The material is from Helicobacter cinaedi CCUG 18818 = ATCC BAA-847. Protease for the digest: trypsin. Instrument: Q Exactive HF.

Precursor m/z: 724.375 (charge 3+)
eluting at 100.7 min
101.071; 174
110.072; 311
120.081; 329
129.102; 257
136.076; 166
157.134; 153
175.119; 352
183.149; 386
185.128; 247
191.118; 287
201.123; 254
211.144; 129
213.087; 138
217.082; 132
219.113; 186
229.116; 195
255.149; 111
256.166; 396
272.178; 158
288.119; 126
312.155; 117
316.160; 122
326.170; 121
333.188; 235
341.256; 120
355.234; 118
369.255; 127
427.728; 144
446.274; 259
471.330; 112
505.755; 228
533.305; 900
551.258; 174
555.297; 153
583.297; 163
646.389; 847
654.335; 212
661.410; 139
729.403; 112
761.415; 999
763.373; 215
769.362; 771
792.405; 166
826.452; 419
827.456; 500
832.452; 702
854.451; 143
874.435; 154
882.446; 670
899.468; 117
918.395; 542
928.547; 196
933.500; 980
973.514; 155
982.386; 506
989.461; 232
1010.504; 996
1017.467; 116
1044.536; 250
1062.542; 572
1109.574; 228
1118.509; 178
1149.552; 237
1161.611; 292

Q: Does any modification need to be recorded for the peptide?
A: No, none.

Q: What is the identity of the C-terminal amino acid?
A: R (arginine).

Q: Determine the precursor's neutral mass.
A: The value is 2170.103 Da, the product of (m/z − 1.00728) and 3.

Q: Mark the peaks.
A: 101.071 = Imm-Q; 110.072 = Imm-H; 120.081 = Imm-F; 175.119 = y1; 191.118 = a2; 201.123 = internal IS; 219.113 = b2; 229.116 = internal DI; 288.119 = internal TAD; 316.160 = y3-NH3; 333.188 = y3; 446.274 = y4; 505.755 = b9++; 533.305 = y5; 583.297 = b5; 646.389 = y6; 654.335 = b6; 761.415 = y7; 763.373 = b14++; 769.362 = b7; 832.452 = y8; 854.451 = a8; 882.446 = b8; 933.500 = y9; 1010.504 = b9; 1044.536 = y10-H2O; 1062.542 = y10; 1109.574 = b10; 1161.611 = y11

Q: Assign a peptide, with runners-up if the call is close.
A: AFLNHADIQVETADISLSAR
Confidence: 0.99

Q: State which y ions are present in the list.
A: y1, y3, y4, y5, y6, y7, y8, y9, y10 and y11.

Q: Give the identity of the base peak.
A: m/z 761.415 is labelled y7, which refers to the last 7 residues (DISLSAR), charge 1+.

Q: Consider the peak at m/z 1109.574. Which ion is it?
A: Assignment for m/z 1109.574: b10, i.e. the first 10 residues (AFLNHADIQV), charge 1+.

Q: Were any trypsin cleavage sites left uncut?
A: Count: 0.